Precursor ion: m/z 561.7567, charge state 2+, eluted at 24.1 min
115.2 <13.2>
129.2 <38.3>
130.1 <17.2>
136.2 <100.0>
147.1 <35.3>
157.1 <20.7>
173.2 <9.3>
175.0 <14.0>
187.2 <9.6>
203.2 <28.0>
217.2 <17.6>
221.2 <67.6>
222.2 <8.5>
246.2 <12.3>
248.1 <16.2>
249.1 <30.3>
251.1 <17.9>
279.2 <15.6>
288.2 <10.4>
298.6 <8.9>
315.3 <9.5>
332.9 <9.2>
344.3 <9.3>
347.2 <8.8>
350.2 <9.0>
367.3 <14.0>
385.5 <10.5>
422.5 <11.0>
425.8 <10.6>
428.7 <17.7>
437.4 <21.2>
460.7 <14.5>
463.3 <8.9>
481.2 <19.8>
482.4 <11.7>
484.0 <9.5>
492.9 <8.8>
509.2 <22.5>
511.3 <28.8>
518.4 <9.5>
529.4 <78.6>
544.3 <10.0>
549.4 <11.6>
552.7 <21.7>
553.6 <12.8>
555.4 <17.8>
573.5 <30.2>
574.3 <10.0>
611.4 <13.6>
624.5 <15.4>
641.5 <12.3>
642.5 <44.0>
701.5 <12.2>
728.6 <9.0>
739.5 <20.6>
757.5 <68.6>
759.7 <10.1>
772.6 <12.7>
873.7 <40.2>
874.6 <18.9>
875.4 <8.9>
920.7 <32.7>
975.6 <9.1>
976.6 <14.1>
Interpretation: SDYDLGSHTK
Estimated confidence: very high
PTMs: none; Elemental formula: C47H71N13O19; Theoretical neutral mass: 1121.4989 Da; Mass error: -0.1 ppm; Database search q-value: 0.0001; Observed mass: 1121.499 Da
Peak labels:
115.2 <13.2> <unassigned>
129.2 <38.3> <y1-H2O+>
130.1 <17.2> <unassigned>
136.2 <100.0> <Y immonium>
147.1 <35.3> <y1+>
157.1 <20.7> <unassigned>
173.2 <9.3> <unassigned>
175.0 <14.0> <unassigned>
187.2 <9.6> <unassigned>
203.2 <28.0> <b2+>
217.2 <17.6> <unassigned>
221.2 <67.6> <unassigned>
222.2 <8.5> <unassigned>
246.2 <12.3> <unassigned>
248.1 <16.2> <y2+>
249.1 <30.3> <unassigned>
251.1 <17.9> <unassigned>
279.2 <15.6> <unassigned>
288.2 <10.4> <unassigned>
298.6 <8.9> <unassigned>
315.3 <9.5> <unassigned>
332.9 <9.2> <unassigned>
344.3 <9.3> <unassigned>
347.2 <8.8> <unassigned>
350.2 <9.0> <unassigned>
367.3 <14.0> <y3-H2O+>
385.5 <10.5> <unassigned>
422.5 <11.0> <unassigned>
425.8 <10.6> <unassigned>
428.7 <17.7> <unassigned>
437.4 <21.2> <unassigned>
460.7 <14.5> <unassigned>
463.3 <8.9> <b4-H2O+>
481.2 <19.8> <b4+>
482.4 <11.7> <unassigned>
484.0 <9.5> <unassigned>
492.9 <8.8> <unassigned>
509.2 <22.5> <unassigned>
511.3 <28.8> <unassigned>
518.4 <9.5> <y9++>
529.4 <78.6> <y5+>
544.3 <10.0> <unassigned>
549.4 <11.6> <unassigned>
552.7 <21.7> <precursor-H2O++>
553.6 <12.8> <unassigned>
555.4 <17.8> <unassigned>
573.5 <30.2> <unassigned>
574.3 <10.0> <unassigned>
611.4 <13.6> <unassigned>
624.5 <15.4> <y6-H2O+>
641.5 <12.3> <unassigned>
642.5 <44.0> <y6+>
701.5 <12.2> <unassigned>
728.6 <9.0> <unassigned>
739.5 <20.6> <y7-H2O+>
757.5 <68.6> <y7+>
759.7 <10.1> <unassigned>
772.6 <12.7> <unassigned>
873.7 <40.2> <unassigned>
874.6 <18.9> <unassigned>
875.4 <8.9> <unassigned>
920.7 <32.7> <y8+>
975.6 <9.1> <unassigned>
976.6 <14.1> <b9+>

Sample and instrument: The peptides result from digestion with trypsin. Peptides were fragmented with HCD. The fragment scans are low resolution (about ±0.5 m/z).